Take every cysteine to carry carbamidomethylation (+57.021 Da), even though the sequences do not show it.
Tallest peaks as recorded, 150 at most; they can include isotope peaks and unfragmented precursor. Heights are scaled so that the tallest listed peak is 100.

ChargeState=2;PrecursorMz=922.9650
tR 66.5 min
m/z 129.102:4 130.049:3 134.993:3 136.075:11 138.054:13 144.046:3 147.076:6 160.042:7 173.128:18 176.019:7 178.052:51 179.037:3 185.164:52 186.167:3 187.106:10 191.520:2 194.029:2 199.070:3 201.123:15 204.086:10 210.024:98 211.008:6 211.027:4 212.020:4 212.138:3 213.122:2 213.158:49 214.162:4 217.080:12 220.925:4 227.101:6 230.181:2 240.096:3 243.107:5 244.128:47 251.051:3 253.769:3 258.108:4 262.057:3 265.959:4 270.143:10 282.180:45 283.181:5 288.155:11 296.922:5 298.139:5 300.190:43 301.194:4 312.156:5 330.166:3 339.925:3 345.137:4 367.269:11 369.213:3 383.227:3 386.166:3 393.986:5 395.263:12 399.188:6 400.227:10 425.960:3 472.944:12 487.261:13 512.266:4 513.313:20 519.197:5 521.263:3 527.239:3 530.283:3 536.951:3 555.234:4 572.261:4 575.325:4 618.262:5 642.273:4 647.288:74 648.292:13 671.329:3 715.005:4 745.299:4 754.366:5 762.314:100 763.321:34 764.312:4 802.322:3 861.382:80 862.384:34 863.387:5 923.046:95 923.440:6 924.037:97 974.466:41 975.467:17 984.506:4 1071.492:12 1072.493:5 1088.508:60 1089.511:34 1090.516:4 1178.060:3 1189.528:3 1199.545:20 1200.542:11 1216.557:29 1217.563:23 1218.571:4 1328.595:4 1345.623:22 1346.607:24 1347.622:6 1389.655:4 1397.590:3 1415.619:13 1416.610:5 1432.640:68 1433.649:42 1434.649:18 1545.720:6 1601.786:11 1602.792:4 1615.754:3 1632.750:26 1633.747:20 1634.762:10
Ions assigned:
- y(1)+, 147.076
- y(2)+, 244.128
- y(3)+, 400.227
- y(4)+, 487.261
- y(5)+, 647.288
- y(6)+, 762.314
- y(7)+, 861.382
- y(8)+, 974.466
- y(9)+, 1088.508
- y(10)+, 1216.557
- y(12)+, 1432.640
- y(13)+, 1545.720
- y(14)+, 1632.750
- b(2)+, 213.158
- b(3)+, 300.190
- b(14)+, 1601.786
- y(1)-NH3+, 130.049
- y(2)-NH3+, 227.101
- y(10)-NH3+, 1199.545
- y(12)-NH3+, 1415.619
- b(3)-H2O+, 282.180
- b(4)-H2O+, 395.263
- a(2)+, 185.164
- SL-CO internal, 173.128
- VS internal, 187.106
- SE-H2O internal, 199.070
- SL internal, 201.123
- SE internal, 217.080
- EQ-H2O internal, 240.096
- QN internal, 243.107
- EQ internal, 258.108
- SLS-H2O internal, 270.143
- SLS internal, 288.155
- LSE-H2O internal, 312.156
- LSE internal, 330.166
- SEQ internal, 345.137
- DCSR internal, 519.197
- a(2)+ iso1, 186.167
- b(2)+ iso1, 214.162
- b(3)-H2O+ iso1, 283.181
- b(3)+ iso1, 301.194
- y(5)+ iso1, 648.292
- y(6)+ iso1, 763.321
- y(7)+ iso1, 862.384
- y(7)+ iso2, 863.387
- y(8)+ iso1, 975.467
- y(9)+ iso1, 1089.511
- y(9)+ iso2, 1090.516
- y(10)-NH3+ iso1, 1200.542
- y(10)+ iso1, 1217.563
- y(10)+ iso2, 1218.571
- y(12)+ iso1, 1433.649
- y(12)+ iso2, 1434.649
- b(14)+ iso1, 1602.792
- y(14)+ iso1, 1633.747
- y(14)+ iso2, 1634.762
Top candidate: LVSLSEQNLVDCSRPQ
Certainty: 99%
Modifications: only the fixed ones
Molecular formula: C76H129N23O28S
Calculated mass: 1843.9098 Da
Bond coverage: 13 of 15
Protein's organism: Homo sapiens
Specificity: one end was not made by the enzyme
Order taken from the database: L1-V2, S5-E6

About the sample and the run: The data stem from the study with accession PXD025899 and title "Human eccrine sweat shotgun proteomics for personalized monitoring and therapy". Sample organism: Homo sapiens. Sample details: run type: pooled QC. Digest: trypsin. Acquisition: HCD on Q Exactive Plus.